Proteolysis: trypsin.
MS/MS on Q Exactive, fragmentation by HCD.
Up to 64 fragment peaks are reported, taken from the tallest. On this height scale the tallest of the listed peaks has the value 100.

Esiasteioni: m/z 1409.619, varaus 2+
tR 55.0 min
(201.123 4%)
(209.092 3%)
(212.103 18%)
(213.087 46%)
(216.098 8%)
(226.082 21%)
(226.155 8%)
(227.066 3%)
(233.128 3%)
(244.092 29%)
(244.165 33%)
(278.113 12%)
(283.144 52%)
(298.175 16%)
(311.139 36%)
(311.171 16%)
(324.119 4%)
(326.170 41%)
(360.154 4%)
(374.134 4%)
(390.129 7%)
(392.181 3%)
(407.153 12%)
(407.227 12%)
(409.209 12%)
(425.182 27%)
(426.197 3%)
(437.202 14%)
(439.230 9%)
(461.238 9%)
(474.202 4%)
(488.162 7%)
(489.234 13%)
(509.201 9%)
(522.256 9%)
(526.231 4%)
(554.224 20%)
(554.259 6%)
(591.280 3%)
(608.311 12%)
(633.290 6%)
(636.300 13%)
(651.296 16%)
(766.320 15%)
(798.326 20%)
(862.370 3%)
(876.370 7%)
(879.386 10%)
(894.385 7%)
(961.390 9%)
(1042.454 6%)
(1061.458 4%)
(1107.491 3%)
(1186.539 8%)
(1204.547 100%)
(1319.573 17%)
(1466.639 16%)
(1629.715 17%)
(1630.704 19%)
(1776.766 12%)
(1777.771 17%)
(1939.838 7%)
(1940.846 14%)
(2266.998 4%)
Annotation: -
Top hit: no peptide assigned